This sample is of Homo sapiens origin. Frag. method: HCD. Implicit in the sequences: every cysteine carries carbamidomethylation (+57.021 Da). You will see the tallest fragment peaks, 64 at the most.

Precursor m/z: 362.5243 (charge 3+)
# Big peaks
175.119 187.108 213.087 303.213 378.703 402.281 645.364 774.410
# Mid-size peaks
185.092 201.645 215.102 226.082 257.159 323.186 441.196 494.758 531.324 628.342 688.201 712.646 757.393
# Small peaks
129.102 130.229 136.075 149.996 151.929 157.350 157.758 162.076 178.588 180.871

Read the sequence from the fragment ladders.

The precursor appears at m/z 362.5243 with charge 3+; its neutral mass is 1084.551 Da.

Stepping through the y ions from the C-terminus, beginning from water plus a proton (19.018):
y1 175.119: +156.101 = R
y2 303.213: +128.094 = K
y3 402.281: +99.068 = V
y4 531.324: +129.043 = E
y5 645.364: +114.040 = N
y6 774.410: +129.046 = E
Delta mass, final y ion to intact peptide (MH+): 311.15 = a gap, not read here

b ladder as read from the N-terminus, with a proton (1.007) as the base:
b2 213.087: +212.080 = perhaps D + P (order unknown)
b4 441.196: +228.109 = perhaps D + L/I, or E + V, or M + P (order unknown)

From b 213.087, y 774.410 and the neutral mass: 99.07 = V

Result: [212.080]VENEVKR, incomplete where a mass is shown.

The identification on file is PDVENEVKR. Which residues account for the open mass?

212.080: PD, 212.080 by calculation
Peptide mass: 1084.551 Da (calculated).

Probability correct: 99%
Fragment annotation:
y1 175.119
y2 303.213
y3 402.281
y3++ 201.645
y4 531.324
y5 645.364
y5++ 323.186
y6 774.410
y8++ 494.758
b2 213.087
b4 441.196
y4-H2O++ 257.159
y5-NH3 628.342
y6-NH3 757.393
y6-H2O++ 378.703
a2 185.092
int(DV-CO) 187.108
int(DV) 215.102